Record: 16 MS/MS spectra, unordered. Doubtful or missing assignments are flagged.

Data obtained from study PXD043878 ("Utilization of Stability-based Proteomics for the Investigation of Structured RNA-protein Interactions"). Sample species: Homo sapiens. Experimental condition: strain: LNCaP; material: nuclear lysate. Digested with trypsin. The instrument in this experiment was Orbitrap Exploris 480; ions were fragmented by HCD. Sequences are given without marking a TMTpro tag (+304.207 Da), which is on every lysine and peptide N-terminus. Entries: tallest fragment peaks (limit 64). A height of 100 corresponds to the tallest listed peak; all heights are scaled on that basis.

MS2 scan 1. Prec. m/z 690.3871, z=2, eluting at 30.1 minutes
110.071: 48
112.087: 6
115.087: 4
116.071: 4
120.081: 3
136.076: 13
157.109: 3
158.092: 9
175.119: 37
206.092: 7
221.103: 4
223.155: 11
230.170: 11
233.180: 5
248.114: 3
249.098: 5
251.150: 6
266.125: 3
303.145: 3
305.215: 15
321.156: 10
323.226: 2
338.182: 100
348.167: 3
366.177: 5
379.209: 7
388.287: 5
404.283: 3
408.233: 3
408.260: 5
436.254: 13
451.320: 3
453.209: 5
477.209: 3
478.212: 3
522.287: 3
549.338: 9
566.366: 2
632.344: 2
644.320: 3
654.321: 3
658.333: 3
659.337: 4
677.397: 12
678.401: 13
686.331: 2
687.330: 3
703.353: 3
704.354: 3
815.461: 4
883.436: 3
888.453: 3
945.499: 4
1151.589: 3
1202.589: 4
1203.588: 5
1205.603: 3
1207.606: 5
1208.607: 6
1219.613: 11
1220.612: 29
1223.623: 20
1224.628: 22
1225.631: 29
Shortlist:
1) VGTVTMGPSAR, probability 55%
2) PDQGINIYR, probability 5%
3) something else, probability 40%
Different peptides fit this precursor.
Neutral mass: 1378.760 Da
Matched peaks for the first candidate:
- 112.087: immonium R-NH3
- 157.109: y1-H2O
- 158.092: y1-NH3
- 175.119: y1
- 305.215: whole tag
- 404.283: b1

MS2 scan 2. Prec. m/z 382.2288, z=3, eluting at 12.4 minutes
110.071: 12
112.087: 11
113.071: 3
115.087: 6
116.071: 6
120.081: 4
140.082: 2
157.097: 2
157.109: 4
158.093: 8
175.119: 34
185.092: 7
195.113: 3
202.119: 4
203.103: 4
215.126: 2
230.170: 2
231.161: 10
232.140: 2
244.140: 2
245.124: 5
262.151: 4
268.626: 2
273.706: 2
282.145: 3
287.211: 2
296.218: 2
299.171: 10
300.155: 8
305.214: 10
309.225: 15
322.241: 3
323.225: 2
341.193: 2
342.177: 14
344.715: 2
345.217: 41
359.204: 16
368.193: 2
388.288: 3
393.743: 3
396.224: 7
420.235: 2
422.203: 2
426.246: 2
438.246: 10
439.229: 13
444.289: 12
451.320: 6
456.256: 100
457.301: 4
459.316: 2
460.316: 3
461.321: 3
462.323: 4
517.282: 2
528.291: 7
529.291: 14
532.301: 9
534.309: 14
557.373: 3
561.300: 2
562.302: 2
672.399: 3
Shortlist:
1) RLDPPSR, probability 99%
Modifications: only the fixed ones
Monoisotopic mass: 1143.6685 Da
Species: Homo sapiens
Neutral mass: 1143.665 Da
Matched peaks:
- 112.087: immonium R-NH3
- 157.097: int(PS-CO)
- 157.109: y1-H2O
- 158.093: y1-NH3
- 175.119: y1
- 185.092: int(PS)
- 195.113: int(PP)
- 231.161: b1²⁺
- 244.140: y2-H2O
- 245.124: y2-NH3
- 262.151: y2
- 282.145: int(PPS)
- 305.214: whole tag
- 341.193: y3-H2O
- 342.177: y3-NH3
- 345.217: b3²⁺
- 359.204: y3
- 393.743: b4²⁺
- 438.246: y4-H2O
- 439.229: y4-NH3
- 456.256: y4
- 461.321: b1
- 557.373: b2-NH3
- 672.399: b3-NH3

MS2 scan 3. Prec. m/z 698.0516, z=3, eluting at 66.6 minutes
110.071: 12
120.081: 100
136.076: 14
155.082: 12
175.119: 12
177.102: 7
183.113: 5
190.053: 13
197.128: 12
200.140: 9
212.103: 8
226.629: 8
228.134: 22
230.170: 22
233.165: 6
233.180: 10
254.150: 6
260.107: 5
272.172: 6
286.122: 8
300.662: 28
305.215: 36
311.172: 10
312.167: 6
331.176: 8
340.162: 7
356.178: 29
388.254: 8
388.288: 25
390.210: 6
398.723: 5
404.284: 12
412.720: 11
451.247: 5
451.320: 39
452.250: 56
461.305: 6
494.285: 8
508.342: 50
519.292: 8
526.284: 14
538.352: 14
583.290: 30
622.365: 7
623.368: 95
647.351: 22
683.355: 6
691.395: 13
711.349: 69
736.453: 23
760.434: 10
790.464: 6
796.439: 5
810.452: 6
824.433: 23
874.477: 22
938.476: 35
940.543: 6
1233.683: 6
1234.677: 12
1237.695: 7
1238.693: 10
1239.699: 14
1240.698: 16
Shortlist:
1) VEQYNLNSLFEK, probability 60%
2) M[Oxidation]MQINLTGFLNGK selected as M+1, probability 20%
3) something else, probability 20%
Different peptides fit this precursor.
Neutral mass: 2091.133 Da
Matched peaks for the first candidate:
- 120.081: immonium F
- 136.076: immonium Y
- 305.215: whole tag
- 404.284: b1
- 451.320: y1
- 824.433: b4
- 938.476: b5

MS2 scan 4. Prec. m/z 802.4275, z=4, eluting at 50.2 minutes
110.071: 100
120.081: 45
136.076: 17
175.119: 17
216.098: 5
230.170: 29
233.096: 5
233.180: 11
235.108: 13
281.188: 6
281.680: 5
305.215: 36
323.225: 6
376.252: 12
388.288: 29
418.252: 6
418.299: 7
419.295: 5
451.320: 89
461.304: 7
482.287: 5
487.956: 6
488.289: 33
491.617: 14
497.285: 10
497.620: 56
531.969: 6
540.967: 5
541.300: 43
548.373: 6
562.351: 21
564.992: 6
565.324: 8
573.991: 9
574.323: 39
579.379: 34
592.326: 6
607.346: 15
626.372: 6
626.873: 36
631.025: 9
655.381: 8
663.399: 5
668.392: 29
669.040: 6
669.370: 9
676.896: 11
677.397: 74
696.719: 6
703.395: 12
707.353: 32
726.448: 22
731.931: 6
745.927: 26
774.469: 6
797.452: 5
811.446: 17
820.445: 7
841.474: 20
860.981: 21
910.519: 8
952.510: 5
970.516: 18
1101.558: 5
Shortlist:
1) ASEDLKTHMVVANTMEDFQK, probability 99%
Modifications: only the fixed ones
Monoisotopic mass: 3205.6933 Da
Species: Homo sapiens
Neutral mass: 3205.681 Da
Matched peaks:
- 110.071: immonium H
- 120.081: immonium F
- 216.098: int(NT)
- 233.096: int(TM)
- 281.680: y2-NH3²⁺
- 305.215: whole tag
- 376.252: b1
- 451.320: y1
- 497.620: b8³⁺
- 541.300: b9³⁺
- 562.351: y2-NH3
- 574.323: b10³⁺
- 579.379: y2
- 592.326: b3
- 607.346: b11³⁺
- 626.873: b6²⁺
- 631.025: b12³⁺
- 668.392: b7-H2O²⁺
- 669.040: b13³⁺
- 669.370: b13³⁺ M+1
- 677.397: b7²⁺
- 707.353: b4
- 726.448: y3
- 745.927: b8²⁺
- 811.446: b9²⁺
- 820.445: b5
- 841.474: y4
- 860.981: b10²⁺
- 910.519: b11²⁺
- 952.510: y5-H2O
- 970.516: y5
- 1101.558: y6

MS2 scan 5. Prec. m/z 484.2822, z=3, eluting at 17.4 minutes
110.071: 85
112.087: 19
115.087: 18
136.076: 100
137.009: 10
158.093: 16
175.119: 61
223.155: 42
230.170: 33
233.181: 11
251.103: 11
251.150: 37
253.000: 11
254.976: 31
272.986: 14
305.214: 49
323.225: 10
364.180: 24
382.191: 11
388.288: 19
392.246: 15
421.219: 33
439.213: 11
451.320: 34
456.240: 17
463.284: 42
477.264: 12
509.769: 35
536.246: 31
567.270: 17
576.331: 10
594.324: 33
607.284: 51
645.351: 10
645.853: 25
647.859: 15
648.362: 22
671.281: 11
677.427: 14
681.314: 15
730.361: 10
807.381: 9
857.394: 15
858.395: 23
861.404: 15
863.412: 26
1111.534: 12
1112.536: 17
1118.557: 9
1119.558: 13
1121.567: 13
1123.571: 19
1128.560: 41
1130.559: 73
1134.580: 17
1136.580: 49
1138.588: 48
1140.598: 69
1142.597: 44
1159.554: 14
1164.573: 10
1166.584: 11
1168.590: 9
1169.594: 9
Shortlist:
1) SAMYSRK, probability 90%
Modifications: only the fixed ones
Monoisotopic mass: 1449.8259 Da
Species: Homo sapiens
Neutral mass: 1449.825 Da
Matched peaks:
- 112.087: immonium R-NH3
- 136.076: immonium Y
- 305.214: whole tag
- 392.246: b1
- 451.320: y1
- 463.284: b2
- 594.324: b3
- 677.427: y3-NH3

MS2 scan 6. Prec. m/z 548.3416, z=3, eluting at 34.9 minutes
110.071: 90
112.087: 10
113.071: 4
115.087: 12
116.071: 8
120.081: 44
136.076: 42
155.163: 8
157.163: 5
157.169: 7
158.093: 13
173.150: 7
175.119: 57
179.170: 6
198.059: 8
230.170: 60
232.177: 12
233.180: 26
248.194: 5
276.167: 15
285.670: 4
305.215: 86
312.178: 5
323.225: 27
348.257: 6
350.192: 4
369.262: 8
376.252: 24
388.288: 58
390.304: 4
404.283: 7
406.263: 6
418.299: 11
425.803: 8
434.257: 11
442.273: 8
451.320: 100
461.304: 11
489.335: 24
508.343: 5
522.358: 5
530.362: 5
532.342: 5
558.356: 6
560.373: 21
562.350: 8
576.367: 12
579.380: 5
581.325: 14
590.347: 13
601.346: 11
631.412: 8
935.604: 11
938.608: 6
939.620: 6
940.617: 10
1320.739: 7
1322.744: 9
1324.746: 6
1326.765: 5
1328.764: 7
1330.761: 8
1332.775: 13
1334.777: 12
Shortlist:
1) KILFQETR, probability 90%
Modifications: only the fixed ones
Monoisotopic mass: 1642.0063 Da
Species: Homo sapiens
Neutral mass: 1642.003 Da
Matched peaks:
- 112.087: immonium R-NH3
- 120.081: immonium F
- 158.093: y1-NH3
- 175.119: y1
- 276.167: y2
- 305.215: whole tag
- 369.262: b1²⁺
- 425.803: b2²⁺

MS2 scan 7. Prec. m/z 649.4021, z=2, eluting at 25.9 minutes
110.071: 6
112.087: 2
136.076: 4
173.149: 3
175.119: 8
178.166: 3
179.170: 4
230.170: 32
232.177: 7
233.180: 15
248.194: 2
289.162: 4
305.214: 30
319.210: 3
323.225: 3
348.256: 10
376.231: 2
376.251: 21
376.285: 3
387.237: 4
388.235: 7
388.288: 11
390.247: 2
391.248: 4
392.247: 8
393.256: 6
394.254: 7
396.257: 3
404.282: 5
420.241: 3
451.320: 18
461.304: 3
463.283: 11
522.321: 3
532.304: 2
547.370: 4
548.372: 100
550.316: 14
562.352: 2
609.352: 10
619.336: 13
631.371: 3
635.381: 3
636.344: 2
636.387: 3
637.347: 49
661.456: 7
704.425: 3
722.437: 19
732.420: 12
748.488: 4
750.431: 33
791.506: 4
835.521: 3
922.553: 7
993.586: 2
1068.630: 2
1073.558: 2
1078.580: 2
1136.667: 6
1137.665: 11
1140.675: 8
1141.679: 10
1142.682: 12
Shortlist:
1) ASSSLPK, probability 99%
Modifications: only the fixed ones
Monoisotopic mass: 1296.7898 Da
Neutral mass: 1296.790 Da
Matched peaks:
- 305.214: whole tag
- 348.256: a1
- 376.251: b1
- 451.320: y1
- 463.283: b2
- 522.321: a3
- 532.304: b3-H2O
- 548.372: y2
- 550.316: b3
- 609.352: a4
- 619.336: b4-H2O
- 637.347: b4
- 661.456: y3
- 722.437: a5
- 732.420: b5-H2O
- 748.488: y4
- 750.431: b5
- 835.521: y5
- 922.553: y6

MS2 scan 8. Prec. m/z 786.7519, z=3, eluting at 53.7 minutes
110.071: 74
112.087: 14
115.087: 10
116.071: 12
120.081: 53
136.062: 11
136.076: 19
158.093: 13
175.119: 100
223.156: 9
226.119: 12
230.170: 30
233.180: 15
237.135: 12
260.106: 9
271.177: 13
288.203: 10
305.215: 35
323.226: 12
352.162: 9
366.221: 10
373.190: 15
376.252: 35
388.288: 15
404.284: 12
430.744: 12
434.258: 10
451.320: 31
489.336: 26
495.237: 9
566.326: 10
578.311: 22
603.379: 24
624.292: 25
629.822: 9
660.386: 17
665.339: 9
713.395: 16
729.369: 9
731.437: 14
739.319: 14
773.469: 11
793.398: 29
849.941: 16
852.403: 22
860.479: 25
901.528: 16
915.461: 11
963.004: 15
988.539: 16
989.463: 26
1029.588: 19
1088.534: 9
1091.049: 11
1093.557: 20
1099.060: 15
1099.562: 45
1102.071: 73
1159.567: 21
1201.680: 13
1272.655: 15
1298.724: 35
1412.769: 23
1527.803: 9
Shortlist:
1) EGSPRDNPTAQQIMQLLR, probability 99%
Modifications: only the fixed ones
Monoisotopic mass: 2357.2446 Da
Species: Homo sapiens
Neutral mass: 2357.234 Da
Matched peaks:
- 112.087: immonium R-NH3
- 158.093: y1-NH3
- 175.119: y1
- 271.177: y2-NH3
- 288.203: y2
- 305.215: whole tag
- 373.190: int(QIM)
- 434.258: b1
- 578.311: b3
- 629.822: b9²⁺
- 660.386: y5
- 665.339: b10²⁺
- 729.369: b11²⁺
- 773.469: y6
- 793.398: b12²⁺
- 849.941: b13²⁺
- 901.528: y7
- 915.461: b14²⁺
- 963.004: y17²⁺
- 1029.588: y8
- 1201.680: y10
- 1298.724: y11
- 1412.769: y12
- 1527.803: y13

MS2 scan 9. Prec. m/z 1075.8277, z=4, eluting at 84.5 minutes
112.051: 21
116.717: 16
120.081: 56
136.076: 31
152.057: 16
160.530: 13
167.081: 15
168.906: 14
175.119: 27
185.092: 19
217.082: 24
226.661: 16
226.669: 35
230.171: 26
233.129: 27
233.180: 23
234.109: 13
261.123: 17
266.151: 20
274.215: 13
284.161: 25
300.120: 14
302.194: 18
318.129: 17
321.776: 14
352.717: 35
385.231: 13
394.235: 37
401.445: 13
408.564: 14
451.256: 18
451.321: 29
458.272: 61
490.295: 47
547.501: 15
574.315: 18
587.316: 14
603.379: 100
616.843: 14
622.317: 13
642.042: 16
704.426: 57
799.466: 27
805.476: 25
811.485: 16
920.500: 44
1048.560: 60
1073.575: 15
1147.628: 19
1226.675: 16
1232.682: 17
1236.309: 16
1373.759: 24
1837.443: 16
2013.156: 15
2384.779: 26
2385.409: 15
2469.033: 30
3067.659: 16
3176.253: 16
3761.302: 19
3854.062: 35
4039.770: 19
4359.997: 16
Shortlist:
1) GQLTTDQVFPYPSVLNEEQTQFLKELVEPVSR, probability 90%
Modifications: only the fixed ones
Monoisotopic mass: 4299.2924 Da
Species: Homo sapiens
Neutral mass: 4299.282 Da
Matched peaks:
- 120.081: immonium F
- 136.076: immonium Y
- 175.119: y1
- 266.151: int(PSV-H2O)
- 284.161: int(PSV)
- 300.120: int(TTD-H2O)
- 318.129: int(TTD)
- 458.272: y4
- 490.295: b2
- 587.316: y5
- 603.379: b3
- 704.426: b4
- 799.466: y7
- 805.476: b5
- 920.500: b6
- 1048.560: b7
- 1147.628: b8
- 1373.759: y21²⁺

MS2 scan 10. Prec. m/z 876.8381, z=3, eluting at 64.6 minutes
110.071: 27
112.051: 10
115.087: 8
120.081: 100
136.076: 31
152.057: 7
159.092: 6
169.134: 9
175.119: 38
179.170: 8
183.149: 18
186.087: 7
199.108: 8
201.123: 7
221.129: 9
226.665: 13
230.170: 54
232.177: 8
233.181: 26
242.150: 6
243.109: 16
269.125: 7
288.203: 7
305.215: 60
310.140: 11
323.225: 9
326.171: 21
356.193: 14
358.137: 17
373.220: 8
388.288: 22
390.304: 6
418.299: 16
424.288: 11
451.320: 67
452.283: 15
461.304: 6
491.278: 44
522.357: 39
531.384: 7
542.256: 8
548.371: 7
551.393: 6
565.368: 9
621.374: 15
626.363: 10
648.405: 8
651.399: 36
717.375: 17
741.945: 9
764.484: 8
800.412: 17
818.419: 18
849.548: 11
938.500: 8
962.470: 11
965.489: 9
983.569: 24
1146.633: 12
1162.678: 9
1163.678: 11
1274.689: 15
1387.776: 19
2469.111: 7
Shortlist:
1) FIEKDIQYPFLGPVPTR, probability 99%
Modifications: only the fixed ones
Monoisotopic mass: 2627.4972 Da
Species: Homo sapiens
Neutral mass: 2627.492 Da
Matched peaks:
- 120.081: immonium F
- 136.076: immonium Y
- 175.119: y1
- 305.215: whole tag
- 356.193: y3-NH3
- 373.220: y3
- 424.288: a1
- 452.283: b1
- 565.368: b2
- 621.374: b5²⁺
- 626.363: y6
- 741.945: b7²⁺
- 983.569: y9
- 1146.633: y10
- 1274.689: y11
- 1387.776: y12

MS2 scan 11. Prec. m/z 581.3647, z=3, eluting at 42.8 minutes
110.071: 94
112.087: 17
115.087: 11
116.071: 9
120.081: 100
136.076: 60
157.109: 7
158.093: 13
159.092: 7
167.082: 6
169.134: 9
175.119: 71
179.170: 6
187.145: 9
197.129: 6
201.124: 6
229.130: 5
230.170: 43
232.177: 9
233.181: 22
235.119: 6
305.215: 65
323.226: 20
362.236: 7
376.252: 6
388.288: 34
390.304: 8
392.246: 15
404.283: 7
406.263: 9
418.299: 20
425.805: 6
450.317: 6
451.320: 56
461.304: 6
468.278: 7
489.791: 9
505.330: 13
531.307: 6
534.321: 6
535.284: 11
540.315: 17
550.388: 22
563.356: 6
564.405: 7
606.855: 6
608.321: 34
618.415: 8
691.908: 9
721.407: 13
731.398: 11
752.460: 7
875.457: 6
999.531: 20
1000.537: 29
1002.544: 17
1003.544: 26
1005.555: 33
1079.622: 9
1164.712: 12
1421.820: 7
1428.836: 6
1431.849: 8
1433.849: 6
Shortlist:
1) RLSSVMTIVK, probability 90%
Modifications: only the fixed ones
Monoisotopic mass: 1741.0781 Da
Species: Homo sapiens
Neutral mass: 1741.072 Da
Matched peaks:
- 112.087: immonium R-NH3
- 305.215: whole tag
- 451.320: y1
- 489.791: b6²⁺
- 531.307: b7-H2O²⁺
- 540.315: b7²⁺
- 550.388: y2
- 1079.622: b7

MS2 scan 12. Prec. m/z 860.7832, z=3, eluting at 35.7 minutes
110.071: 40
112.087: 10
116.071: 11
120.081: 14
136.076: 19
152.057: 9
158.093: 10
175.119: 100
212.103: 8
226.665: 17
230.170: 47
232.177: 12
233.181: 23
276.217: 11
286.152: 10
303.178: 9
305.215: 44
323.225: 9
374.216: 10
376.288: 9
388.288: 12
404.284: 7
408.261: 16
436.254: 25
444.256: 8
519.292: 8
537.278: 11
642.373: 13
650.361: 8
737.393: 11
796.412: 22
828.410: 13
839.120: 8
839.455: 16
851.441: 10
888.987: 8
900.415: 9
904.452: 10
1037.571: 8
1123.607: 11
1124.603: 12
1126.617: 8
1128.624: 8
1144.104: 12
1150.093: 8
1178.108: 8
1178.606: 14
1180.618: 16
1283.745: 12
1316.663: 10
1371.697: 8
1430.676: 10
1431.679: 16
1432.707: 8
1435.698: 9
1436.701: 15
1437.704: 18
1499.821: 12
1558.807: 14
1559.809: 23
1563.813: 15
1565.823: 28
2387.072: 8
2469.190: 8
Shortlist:
1) MM[Oxidation]QEQITDKNSLAYQR, probability 95%
Modifications: oxidation on M2
Monoisotopic mass: 2579.3333 Da
Species: Homo sapiens
Neutral mass: 2579.328 Da
Matched peaks:
- 112.087: immonium R-NH3
- 136.076: immonium Y
- 158.093: y1-NH3
- 175.119: y1
- 286.152: y2-NH3
- 303.178: y2
- 305.215: whole tag
- 408.261: a1
- 436.254: b1
- 519.292: b2-CH4SO
- 537.278: y4
- 642.373: y8²⁺
- 650.361: y5
- 737.393: y6
- 839.455: precursor-CH4SO³⁺
- 851.441: y7
- 904.452: b5-CH4SO
- 1283.745: y8
- 1499.821: y10

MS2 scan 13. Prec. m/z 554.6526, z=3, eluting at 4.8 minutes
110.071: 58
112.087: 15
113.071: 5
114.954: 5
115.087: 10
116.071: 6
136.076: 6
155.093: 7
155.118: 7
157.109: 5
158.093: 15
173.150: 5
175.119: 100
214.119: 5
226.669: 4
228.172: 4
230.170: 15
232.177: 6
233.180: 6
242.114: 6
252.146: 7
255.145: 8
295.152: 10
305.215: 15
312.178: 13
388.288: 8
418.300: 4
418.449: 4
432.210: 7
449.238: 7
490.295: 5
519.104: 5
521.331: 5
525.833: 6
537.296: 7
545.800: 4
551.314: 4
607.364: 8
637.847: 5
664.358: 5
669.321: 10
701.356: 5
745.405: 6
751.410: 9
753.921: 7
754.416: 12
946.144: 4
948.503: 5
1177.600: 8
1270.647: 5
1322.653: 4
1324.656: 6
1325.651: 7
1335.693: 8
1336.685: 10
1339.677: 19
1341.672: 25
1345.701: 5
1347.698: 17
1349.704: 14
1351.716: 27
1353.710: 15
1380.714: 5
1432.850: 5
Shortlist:
1) AGQKGYHHR, probability 99%
Modifications: only the fixed ones
Monoisotopic mass: 1660.9407 Da
Neutral mass: 1660.936 Da
Matched peaks:
- 110.071: immonium H
- 112.087: immonium R-NH3
- 136.076: immonium Y
- 157.109: y1-H2O
- 158.093: y1-NH3
- 175.119: y1
- 295.152: y2-NH3
- 305.215: whole tag
- 312.178: y2
- 432.210: y3-NH3
- 449.238: y3
- 525.833: b5²⁺
- 551.314: y6²⁺
- 607.364: b6²⁺
- 669.321: y5

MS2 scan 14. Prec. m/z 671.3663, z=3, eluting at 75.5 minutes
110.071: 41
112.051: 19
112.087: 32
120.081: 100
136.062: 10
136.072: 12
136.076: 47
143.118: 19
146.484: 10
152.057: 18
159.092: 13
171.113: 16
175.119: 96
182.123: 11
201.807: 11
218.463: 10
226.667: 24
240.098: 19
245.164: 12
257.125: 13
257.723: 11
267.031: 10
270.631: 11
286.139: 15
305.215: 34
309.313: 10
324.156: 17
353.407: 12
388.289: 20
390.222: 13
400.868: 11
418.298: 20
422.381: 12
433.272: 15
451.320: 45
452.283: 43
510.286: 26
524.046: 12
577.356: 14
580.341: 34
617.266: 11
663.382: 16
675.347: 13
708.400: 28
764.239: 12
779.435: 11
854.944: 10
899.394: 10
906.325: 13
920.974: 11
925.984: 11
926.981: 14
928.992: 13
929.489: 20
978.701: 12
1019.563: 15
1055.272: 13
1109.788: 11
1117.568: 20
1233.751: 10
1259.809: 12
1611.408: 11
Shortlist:
1) FQQAVDAVEEFLRR, probability 90%
Modifications: only the fixed ones
Monoisotopic mass: 2011.0812 Da
Species: Homo sapiens
Neutral mass: 2011.077 Da
Matched peaks:
- 112.087: immonium R-NH3
- 120.081: immonium F
- 175.119: y1
- 286.139: int(AVD)
- 305.215: whole tag
- 452.283: b1
- 510.286: y8²⁺
- 580.341: b2
- 708.400: b3
- 779.435: b4
- 1019.563: y8
- 1117.568: y9-NH3

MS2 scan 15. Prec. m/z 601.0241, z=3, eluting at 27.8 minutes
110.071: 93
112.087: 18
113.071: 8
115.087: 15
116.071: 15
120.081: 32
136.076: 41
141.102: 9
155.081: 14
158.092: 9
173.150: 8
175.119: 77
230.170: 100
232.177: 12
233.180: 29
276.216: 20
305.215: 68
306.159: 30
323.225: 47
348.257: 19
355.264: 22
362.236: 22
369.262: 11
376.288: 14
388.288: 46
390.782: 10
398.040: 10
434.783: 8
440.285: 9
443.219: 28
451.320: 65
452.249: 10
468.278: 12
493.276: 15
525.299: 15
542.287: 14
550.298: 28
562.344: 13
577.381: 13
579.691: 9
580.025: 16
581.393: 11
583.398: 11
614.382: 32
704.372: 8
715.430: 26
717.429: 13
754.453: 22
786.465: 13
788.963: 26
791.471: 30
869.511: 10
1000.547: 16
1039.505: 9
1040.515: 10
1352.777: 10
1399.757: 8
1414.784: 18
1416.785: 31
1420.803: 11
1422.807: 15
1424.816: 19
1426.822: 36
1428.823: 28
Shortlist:
1) KMM[Oxidation]ATYK, probability 85%
2) something else, probability 15%
Modifications: oxidation on M3
Monoisotopic mass: 1800.0459 Da
Species: Homo sapiens
Neutral mass: 1800.050 Da
Matched peaks:
- 136.076: immonium Y
- 305.215: whole tag
- 369.262: b1²⁺
- 434.783: b2²⁺
- 451.320: y1
- 579.691: precursor-CH4SO³⁺
- 580.025: precursor-CH4SO³⁺ M+1
- 614.382: y2
- 715.430: y3
- 786.465: y4
- 869.511: y5-CH4SO
- 1000.547: y6-CH4SO

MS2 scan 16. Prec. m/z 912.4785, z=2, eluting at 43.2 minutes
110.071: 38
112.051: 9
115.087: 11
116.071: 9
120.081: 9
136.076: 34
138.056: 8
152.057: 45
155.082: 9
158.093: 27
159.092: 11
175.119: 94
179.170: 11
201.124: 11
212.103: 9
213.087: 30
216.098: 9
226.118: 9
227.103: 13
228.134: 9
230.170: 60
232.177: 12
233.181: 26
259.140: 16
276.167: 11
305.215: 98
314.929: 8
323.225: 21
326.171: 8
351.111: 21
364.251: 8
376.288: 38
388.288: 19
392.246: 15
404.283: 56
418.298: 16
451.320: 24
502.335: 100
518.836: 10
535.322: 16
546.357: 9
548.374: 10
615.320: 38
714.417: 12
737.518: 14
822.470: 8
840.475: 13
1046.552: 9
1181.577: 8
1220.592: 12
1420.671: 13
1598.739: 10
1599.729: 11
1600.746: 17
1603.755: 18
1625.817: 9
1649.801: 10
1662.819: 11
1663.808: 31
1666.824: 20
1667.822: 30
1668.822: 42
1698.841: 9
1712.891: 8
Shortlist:
1) VMENSSGTPDILTR, probability 99%
Modifications: only the fixed ones
Monoisotopic mass: 1822.9420 Da
Species: Homo sapiens
Neutral mass: 1822.942 Da
Matched peaks:
- 158.093: y1-NH3
- 175.119: y1
- 259.140: y2-NH3
- 276.167: y2
- 305.215: whole tag
- 326.171: int(PDI)
- 376.288: a1
- 404.283: b1
- 502.335: y4
- 535.322: b2
- 714.417: y6
- 1046.552: y10
- 1420.671: y13